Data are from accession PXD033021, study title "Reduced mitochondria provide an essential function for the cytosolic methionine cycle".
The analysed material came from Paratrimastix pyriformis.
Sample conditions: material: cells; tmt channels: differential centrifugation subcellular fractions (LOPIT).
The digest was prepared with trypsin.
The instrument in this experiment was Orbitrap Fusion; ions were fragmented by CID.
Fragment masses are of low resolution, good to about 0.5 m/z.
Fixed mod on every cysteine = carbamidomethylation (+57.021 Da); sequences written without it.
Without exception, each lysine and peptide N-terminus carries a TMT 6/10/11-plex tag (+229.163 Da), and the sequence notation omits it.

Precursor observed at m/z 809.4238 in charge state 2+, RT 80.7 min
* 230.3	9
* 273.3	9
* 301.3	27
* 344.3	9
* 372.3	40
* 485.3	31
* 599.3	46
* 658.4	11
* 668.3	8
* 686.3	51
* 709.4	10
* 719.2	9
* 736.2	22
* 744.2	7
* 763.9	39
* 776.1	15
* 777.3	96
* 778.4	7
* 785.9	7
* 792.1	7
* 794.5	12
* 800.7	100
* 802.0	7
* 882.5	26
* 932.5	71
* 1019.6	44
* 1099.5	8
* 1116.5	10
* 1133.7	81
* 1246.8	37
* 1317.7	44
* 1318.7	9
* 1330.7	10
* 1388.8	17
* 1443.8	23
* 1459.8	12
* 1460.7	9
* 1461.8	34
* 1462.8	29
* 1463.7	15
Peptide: AALNSPVGCCALR (near certain, 99%)
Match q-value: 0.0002
From protein: Nickel-dependent lactate racemase (PAPYR_8454, A0ABQ8UAL0)
Order not fixed by the main ion series: P6-V7, G8-C9, C10-A11
Fragment assignments: 273.3 = a1+ | 301.3 = b1+ | 344.3 = a2+ | 372.3 = b2+ | 485.3 = b3+ | 599.3 = b4+ | 658.4 = a5+ | 668.3 = b5-H2O+ | 686.3 = b5+ | 736.2 = y6+ | 800.7 = p-H2O++ | 882.5 = b7+ | 932.5 = y8+ | 1019.6 = y9+ | 1099.5 = b9+ | 1116.5 = y10-NH3+ | 1133.7 = y10+ | 1246.8 = y11+ | 1317.7 = y12+ | 1318.7 = y12+ M+1 | 1330.7 = b11+ | 1443.8 = b12+